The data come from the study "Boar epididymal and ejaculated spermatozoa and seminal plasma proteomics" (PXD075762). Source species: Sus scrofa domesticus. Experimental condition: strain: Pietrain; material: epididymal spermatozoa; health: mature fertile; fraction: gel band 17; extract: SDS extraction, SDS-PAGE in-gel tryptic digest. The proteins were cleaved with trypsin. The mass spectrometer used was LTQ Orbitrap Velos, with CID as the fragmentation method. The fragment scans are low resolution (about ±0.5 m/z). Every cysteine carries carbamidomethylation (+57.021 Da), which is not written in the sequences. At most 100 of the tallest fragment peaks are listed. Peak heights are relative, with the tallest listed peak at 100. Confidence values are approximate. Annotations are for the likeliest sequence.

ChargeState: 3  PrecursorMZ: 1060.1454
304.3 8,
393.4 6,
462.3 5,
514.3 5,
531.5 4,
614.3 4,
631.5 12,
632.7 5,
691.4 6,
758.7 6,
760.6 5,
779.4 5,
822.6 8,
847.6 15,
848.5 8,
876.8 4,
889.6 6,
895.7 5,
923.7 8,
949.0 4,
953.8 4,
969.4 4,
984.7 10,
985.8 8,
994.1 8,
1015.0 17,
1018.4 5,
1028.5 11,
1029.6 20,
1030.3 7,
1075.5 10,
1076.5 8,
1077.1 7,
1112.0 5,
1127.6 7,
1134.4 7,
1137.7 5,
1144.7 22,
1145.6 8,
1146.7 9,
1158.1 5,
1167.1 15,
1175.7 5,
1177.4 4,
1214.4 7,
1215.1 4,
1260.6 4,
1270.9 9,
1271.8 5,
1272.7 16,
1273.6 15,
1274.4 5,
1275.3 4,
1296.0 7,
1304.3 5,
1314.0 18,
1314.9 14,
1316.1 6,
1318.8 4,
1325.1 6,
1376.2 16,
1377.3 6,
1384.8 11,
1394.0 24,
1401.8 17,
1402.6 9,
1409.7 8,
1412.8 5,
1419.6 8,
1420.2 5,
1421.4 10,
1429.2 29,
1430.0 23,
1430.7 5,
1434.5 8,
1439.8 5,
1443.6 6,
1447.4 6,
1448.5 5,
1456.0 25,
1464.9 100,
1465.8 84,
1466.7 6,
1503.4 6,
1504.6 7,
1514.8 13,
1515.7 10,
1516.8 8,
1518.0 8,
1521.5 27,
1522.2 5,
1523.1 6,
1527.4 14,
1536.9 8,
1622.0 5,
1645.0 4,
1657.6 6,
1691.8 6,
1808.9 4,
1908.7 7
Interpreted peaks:
mz,ion
304.3,b3-18
393.4,b4
631.5,y5
760.6,y6
822.6,y13(2+)
847.6,y7
848.5,y7 13C
984.7,y8
1015.0,y25(3+)
1028.5,b9
1127.6,y9-17
1144.7,y9
1145.6,y9 13C
1175.7,b10
1314.0,y21(2+)
1325.1,b22(2+)
1384.8,y22-18(2+) or y11-18
1394.0,y22(2+)
1420.2,y23-18(2+)
1429.2,y23(2+)
1456.0,y24-18(2+)
1464.9,y24(2+)
1521.5,y25(2+)
Sequences that fit:
1. HLAACSLCDFCSLKLEQ(deam)CHSETNLQR (prob. 0.55)
Neutral mass: 3177.414 Da